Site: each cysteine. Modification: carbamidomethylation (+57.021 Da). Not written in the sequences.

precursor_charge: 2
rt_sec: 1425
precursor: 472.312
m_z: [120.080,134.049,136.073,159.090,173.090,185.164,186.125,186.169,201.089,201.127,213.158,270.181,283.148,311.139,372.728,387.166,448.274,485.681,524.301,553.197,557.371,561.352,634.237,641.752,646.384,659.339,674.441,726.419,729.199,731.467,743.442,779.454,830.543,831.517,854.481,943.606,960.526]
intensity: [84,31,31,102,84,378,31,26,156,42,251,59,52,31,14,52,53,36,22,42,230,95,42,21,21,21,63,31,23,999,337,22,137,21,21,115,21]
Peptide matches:
- LVGLITLSK (confidence 0.99)
Matched intensity: 54%
Cleavages seen: 5 of 8
Stretches of unproven order: T6-K9
Peak assignments: 731.467 [y7]; 185.164 [a2]; 213.158 [b2]; 830.543 [y8]; 561.352 [y5]; 674.441 [y6]; 270.181 [b3]; 448.274 [y4]; 186.169 [a2 13C]

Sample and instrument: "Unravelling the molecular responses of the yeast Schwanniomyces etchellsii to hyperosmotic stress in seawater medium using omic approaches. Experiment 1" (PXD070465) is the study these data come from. The sample: organism: Schwanniomyces etchellsii; strain: CECT 11406; material: yeast cells. Digestion: trypsin. Data were collected on TripleTOF 6600+.